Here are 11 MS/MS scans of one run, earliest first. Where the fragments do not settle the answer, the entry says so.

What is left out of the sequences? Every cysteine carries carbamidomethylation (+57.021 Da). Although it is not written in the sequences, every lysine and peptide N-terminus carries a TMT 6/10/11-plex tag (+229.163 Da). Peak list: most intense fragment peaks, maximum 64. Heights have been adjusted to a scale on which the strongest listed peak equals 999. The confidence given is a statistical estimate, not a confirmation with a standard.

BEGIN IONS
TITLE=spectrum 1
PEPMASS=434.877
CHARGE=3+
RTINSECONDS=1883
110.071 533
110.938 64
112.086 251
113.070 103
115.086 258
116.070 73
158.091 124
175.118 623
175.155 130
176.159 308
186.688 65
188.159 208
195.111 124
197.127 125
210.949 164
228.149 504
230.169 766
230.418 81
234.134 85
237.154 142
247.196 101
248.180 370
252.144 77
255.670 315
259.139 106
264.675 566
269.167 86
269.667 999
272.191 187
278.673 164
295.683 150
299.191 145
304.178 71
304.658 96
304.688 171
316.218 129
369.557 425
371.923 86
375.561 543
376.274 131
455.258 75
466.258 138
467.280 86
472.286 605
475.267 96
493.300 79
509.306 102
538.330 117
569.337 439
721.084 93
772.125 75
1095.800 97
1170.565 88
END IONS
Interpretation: unknown

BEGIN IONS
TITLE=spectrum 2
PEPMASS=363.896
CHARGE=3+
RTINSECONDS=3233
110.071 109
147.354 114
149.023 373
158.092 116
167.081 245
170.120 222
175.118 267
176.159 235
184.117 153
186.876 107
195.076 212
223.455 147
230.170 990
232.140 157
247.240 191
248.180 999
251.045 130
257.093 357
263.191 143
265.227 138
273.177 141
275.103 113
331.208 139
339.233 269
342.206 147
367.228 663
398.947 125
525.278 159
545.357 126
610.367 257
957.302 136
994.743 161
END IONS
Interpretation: HLPPQLR, probability 35%
Marked peaks: 110.071 [imm H]; 158.092 [y1-NH3]; 175.118 [y1]; 184.117 [b1 2+]; 230.170 [cleaved tag]; 339.233 [a1]; 367.228 [b1]; 610.367 [y5]

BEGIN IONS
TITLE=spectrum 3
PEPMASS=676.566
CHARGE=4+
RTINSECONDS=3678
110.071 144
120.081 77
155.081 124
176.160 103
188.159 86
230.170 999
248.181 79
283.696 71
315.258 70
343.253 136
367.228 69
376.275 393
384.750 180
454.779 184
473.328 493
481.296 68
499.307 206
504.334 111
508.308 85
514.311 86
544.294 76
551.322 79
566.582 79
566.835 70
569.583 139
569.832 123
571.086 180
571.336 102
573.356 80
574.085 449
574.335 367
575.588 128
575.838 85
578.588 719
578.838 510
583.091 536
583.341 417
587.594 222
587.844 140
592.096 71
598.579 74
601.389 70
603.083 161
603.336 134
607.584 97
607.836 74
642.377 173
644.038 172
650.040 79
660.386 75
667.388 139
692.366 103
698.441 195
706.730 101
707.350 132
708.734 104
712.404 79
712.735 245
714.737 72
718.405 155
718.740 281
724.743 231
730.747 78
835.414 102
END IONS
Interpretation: no peptide assigned

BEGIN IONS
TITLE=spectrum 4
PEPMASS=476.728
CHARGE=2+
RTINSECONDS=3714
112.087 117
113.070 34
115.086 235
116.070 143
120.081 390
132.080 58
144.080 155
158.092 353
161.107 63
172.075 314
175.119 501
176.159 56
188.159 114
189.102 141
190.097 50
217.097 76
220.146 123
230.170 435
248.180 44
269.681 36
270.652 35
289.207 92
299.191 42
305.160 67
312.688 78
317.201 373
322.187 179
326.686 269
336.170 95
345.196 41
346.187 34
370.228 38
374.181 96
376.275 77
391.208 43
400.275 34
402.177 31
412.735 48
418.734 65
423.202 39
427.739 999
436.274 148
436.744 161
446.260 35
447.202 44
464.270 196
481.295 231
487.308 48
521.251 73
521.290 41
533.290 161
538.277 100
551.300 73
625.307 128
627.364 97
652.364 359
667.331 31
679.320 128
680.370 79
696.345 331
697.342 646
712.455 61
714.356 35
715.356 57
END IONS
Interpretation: unknown

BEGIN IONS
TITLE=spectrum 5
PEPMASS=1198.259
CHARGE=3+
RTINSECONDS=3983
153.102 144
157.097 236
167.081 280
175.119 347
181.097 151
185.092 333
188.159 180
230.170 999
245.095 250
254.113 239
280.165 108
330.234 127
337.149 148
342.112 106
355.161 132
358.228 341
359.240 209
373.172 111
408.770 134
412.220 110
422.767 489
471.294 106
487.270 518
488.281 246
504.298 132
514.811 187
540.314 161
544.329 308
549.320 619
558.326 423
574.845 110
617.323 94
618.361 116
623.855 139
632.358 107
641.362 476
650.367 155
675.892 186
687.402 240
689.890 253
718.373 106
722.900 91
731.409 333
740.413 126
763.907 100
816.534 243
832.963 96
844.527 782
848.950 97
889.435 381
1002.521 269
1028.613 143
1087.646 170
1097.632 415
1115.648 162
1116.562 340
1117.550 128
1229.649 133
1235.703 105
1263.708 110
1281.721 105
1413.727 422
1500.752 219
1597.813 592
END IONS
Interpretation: QEKPSSPS[+79.9663]PM[+15.9949]PSSTPSPSLNLGNTEEAIR, probability 70% / QEKPSSPSPM[+15.9949]PSST[+79.9663]PSPSLNLGNTEEAIR, probability 15% / QEKPSS[+79.9663]PSPM[+15.9949]PSSTPSPSLNLGNTEEAIR, probability 5%
The peaks do not settle the modification site.
Protein match: Caveolae-associated protein 2 (CAVIN2, O95810)
Marked peaks (top candidate): 157.097 [int(PS-CO)]; 167.081 [int(PS-H2O)]; 175.119 [y1]; 185.092 [int(PS)]; 230.170 [cleaved tag]; 245.095 [int(PM[+15.9949])]; 330.234 [a1]; 358.228 [b1]; 359.240 [y3]; 373.172 [int(PSST)]; 412.220 [int(PSLN)]; 422.767 [b3 2+]; 471.294 [b4 2+]; 487.270 [b2]; 488.281 [y4]; 514.811 [b5 2+]; 549.320 [b6-H2O 2+]; 558.326 [b6 2+]; 617.323 [y5]; 641.362 [b8-H3PO4 2+]; 689.890 [b9-H3PO4 2+]; 718.373 [y6]; 816.534 [a3]; 844.527 [b3]; 889.435 [y8]; 1002.521 [y9]; 1028.613 [b5]; 1087.646 [a6]; 1097.632 [b6-H2O]; 1115.648 [b6]; 1116.562 [y10]; 1229.649 [y11]; 1281.721 [b8-H3PO4]; 1413.727 [y13]; 1500.752 [y14]; 1597.813 [y15]

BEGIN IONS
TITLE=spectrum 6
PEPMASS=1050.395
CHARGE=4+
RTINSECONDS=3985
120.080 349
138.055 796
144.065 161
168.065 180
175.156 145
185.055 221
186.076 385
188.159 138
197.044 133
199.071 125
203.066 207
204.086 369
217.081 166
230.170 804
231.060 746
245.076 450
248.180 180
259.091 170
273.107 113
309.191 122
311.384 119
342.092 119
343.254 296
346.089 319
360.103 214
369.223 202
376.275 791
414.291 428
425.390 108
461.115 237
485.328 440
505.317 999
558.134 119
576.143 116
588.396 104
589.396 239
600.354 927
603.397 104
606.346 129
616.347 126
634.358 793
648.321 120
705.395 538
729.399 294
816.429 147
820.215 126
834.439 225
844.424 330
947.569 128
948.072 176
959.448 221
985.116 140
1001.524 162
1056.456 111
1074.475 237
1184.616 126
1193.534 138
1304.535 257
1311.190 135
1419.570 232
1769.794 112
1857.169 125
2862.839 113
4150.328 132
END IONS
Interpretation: unidentified

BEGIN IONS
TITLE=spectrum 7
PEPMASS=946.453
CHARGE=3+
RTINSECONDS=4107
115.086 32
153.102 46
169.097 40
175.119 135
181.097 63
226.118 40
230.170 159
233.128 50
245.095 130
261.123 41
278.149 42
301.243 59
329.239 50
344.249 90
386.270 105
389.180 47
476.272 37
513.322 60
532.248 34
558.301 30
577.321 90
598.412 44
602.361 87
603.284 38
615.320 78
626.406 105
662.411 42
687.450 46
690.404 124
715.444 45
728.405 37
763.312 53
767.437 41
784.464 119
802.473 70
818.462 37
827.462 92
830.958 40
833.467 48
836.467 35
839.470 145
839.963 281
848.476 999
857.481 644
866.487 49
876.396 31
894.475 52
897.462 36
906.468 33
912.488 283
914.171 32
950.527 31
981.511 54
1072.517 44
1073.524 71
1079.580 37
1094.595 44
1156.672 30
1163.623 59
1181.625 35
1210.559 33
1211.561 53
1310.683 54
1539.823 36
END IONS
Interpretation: unassigned

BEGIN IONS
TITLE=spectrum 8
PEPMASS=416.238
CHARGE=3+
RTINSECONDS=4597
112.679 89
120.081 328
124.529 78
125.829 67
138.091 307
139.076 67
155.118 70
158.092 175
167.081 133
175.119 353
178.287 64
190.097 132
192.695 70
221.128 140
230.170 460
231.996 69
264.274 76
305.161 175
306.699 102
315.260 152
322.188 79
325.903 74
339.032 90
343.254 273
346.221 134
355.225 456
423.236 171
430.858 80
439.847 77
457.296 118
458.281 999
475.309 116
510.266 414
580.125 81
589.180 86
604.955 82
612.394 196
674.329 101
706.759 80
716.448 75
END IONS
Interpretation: not identified

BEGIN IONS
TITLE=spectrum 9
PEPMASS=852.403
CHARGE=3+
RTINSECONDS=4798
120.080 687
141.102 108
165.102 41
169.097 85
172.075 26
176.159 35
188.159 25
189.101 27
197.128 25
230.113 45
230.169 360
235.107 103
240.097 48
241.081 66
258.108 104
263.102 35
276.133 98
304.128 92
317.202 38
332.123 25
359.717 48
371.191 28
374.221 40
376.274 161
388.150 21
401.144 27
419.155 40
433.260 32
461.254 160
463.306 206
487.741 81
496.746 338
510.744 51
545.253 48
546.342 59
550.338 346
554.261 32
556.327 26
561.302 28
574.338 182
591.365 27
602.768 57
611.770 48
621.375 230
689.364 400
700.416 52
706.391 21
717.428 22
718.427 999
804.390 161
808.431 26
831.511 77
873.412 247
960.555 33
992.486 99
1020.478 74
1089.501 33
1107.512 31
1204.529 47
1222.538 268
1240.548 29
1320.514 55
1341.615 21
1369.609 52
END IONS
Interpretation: SGSLDDS[+79.9663]FSDFQELPASSK, probability 98%
Protein match: Synergin gamma (SYNRG, Q9UMZ2)
Marked peaks: 120.080 [imm F]; 141.102 [int(PA-CO)]; 169.097 [int(PA)]; 230.113 [int(QE-CO)]; 230.169 [cleaved tag]; 235.107 [int(FS)]; 240.097 [int(QE-H2O)]; 258.108 [int(QE)]; 263.102 [int(DF)]; 276.133 [int(FQ)]; 317.202 [b1]; 359.717 [y5 2+]; 371.191 [int(QEL)]; 374.221 [b2]; 376.274 [y1]; 433.260 [a3]; 461.254 [b3]; 463.306 [y2]; 546.342 [a4]; 550.338 [y3]; 556.327 [b4-H2O]; 574.338 [b4]; 621.375 [y4]; 689.364 [b5]; 700.416 [y5-H2O]; 718.427 [y5]; 804.390 [b6]; 831.511 [y6]; 873.412 [b7-H3PO4]; 960.555 [y7]; 1020.478 [b8-H3PO4]; 1107.512 [b9-H3PO4]; 1222.538 [b10-H3PO4]; 1320.514 [b10]; 1369.609 [b11-H3PO4]

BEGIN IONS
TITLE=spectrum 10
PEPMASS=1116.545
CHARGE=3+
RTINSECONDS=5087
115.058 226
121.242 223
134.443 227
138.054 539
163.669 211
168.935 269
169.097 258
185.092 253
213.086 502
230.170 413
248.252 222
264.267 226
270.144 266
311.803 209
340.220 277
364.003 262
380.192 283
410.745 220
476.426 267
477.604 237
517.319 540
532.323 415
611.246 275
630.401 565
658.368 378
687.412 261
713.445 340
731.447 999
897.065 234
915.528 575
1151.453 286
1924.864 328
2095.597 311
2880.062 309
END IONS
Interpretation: none found

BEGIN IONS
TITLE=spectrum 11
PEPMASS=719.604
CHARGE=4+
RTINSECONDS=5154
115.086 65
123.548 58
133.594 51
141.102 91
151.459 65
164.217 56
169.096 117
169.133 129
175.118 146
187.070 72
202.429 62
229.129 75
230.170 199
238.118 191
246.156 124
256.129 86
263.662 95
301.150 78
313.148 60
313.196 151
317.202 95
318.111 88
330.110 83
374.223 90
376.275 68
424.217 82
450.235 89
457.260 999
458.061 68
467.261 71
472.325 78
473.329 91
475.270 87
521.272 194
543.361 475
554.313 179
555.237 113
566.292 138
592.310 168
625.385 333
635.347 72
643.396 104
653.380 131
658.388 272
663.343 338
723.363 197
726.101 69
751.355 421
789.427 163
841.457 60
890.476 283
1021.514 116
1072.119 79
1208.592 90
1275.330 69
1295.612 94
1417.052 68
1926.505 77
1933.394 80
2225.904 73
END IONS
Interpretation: SGT[+79.9663]PVPPPSAAAAPASGEMTMDALLAR, probability 99%
Protein match: Ankyrin repeat and LEM domain-containing protein 2 (ANKLE2, Q86XL3)
Marked peaks: 141.102 [int(AP-CO)]; 169.096 [int(AP)]; 175.118 [y1]; 187.070 [int(GE)]; 229.129 [y2-NH3]; 230.170 [cleaved tag]; 238.118 [int(PSA-H2O)]; 246.156 [y2]; 256.129 [int(PSA)]; 301.150 [int(SAAA)]; 313.148 [int(PASG)]; 317.202 [b1]; 318.111 [int(GEM)]; 374.223 [b2]; 424.217 [int(PPSAA)]; 450.235 [int(PPPSA)]; 457.260 [b3-H3PO4]; 472.325 [y4]; 521.272 [int(PPPSAA)]; 543.361 [y5]; 554.313 [b4-H3PO4]; 555.237 [b3]; 653.380 [b5-H3PO4]; 658.388 [y6]; 723.363 [a5]; 751.355 [b5]; 789.427 [y7]; 890.476 [y8]; 1021.514 [y9]

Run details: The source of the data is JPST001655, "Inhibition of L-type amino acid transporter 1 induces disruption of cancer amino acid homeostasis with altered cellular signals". The sample was obtained from Homo sapiens. Sample conditions: material: biliary tract cancer cells; strain: KKU-100; time: 30 min; extract: Fe(III)-IMAC phosphopeptide enrichment. Enzymatic digestion was performed using trypsin. The mass spectrometer was Q Exactive.